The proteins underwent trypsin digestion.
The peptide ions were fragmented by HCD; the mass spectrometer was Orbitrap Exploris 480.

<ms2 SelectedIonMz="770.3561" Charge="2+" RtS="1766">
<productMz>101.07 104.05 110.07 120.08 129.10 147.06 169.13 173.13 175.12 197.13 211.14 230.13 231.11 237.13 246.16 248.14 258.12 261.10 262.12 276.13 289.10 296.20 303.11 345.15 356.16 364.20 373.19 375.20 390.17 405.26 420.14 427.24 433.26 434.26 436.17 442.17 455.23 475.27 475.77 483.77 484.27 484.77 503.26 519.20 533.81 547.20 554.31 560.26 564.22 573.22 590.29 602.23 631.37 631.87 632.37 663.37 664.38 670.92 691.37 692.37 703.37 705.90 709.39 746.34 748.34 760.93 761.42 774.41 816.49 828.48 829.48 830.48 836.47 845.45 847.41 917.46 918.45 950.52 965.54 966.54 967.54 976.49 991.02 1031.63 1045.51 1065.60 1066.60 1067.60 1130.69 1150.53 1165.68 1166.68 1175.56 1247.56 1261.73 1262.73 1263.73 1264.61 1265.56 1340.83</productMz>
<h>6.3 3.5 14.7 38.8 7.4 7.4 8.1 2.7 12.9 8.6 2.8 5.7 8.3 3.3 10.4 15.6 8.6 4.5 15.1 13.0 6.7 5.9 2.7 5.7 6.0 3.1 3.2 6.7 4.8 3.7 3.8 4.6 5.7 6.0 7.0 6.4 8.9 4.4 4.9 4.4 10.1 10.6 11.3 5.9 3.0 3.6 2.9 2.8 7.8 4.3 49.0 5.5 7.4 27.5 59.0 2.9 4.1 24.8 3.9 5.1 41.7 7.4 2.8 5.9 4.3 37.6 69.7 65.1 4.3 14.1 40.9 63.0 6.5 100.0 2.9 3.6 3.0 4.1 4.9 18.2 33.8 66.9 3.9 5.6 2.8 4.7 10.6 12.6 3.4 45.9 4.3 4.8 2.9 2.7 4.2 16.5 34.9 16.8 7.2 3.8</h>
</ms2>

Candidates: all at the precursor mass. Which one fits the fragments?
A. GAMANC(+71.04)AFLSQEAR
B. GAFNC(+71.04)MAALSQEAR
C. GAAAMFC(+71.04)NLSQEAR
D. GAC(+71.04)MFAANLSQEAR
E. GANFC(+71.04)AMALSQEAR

B
Matches (b and y ions) = 6 for A, 13 for B, 6 for C, 7 for D and 11 for E.

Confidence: 90%
Annotation: 101.07 is a2, 104.05 is immonium M, 120.08 is immonium F, 175.12 is y1, 246.16 is y2, 248.14 is a3, 258.12 is b3-H2O, 276.13 is b3, 375.20 is y3, 390.17 is b4, 420.14 is int NC(+71.04)M, 436.17 is int FNC(+71.04), 503.26 is y4, 547.20 is b5-NH3, 564.22 is b5, 590.29 is y5, 703.37 is y6, 774.41 is y7, 845.45 is y8, 976.49 is y9, 1150.53 is y10